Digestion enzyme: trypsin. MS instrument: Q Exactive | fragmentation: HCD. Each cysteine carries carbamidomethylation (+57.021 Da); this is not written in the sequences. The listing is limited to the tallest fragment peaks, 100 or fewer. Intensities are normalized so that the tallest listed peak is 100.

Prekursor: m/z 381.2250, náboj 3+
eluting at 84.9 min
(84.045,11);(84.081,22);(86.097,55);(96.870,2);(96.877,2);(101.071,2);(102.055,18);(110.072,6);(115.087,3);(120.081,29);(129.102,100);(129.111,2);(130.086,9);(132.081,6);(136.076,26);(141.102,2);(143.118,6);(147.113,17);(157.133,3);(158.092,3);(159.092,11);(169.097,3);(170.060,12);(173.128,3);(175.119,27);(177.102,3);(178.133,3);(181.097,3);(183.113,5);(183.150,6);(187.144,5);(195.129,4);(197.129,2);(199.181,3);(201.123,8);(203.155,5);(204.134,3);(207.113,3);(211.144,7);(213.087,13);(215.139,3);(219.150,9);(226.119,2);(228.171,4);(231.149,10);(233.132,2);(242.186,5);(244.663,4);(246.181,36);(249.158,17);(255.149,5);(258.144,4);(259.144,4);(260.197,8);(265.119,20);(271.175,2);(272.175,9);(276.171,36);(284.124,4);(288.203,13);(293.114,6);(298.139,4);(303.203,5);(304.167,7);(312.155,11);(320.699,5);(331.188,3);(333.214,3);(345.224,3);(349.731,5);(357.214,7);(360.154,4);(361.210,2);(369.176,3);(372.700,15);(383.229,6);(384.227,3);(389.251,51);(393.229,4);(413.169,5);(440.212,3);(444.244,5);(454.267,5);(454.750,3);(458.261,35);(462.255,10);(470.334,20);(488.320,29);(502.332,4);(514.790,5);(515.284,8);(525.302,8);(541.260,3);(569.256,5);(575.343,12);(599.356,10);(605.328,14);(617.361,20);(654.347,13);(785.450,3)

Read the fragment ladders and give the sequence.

Given a precursor m/z of 381.2250 and a charge of 3+, the neutral mass equals 1140.653 Da.

y ions in order from the C-terminus, measured from water plus a proton (19.018):
y1 175.119: +156.101 = R
y2 288.203: +113.084 = L/I
y3 389.251: +101.048 = T
y4 488.320: +99.069 = V
y5 617.361: +129.041 = E
y7 785.450: +168.089 = tentatively A + P, order unknown
The gap from the last y ion to the whole peptide (MH+) is 356.21, which corresponds to a gap, left open

b series | from N-terminus | start H+ (1.007):
b2 242.186: +241.179 = tentatively K + L/I, order unknown
b3 357.214: +115.028 = D
b4 454.267: +97.053 = P
b5 525.302: +71.035 = A
b6 654.347: +129.045 = E

That gives (241.179 Da)DPAEVTLR; these steps do not settle the rest. L is written for L/I.

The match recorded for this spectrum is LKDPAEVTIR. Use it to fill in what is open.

LK weighs 241.179, for the gap of 241.179.
Peptide mass: 1140.650 Da (calculated).

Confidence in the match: 99%
Ion assignments:
84.045: immonium E-H2O
84.081: immonium K-NH3
86.097: immonium L/I
102.055: immonium E
158.092: y1-NH3
175.119: y1
195.129: y3 2+
242.186: b2
244.663: y4 2+
271.175: y2-NH3
284.124: DPA internal
288.203: y2
298.139: PAE internal
357.214: b3
384.227: y7-H2O 2+
389.251: y3
393.229: y7 2+
413.169: DPAE internal
454.267: b4
488.320: y4
514.790: y9 2+
525.302: b5
599.356: y5-H2O
617.361: y5
654.347: b6
785.450: y7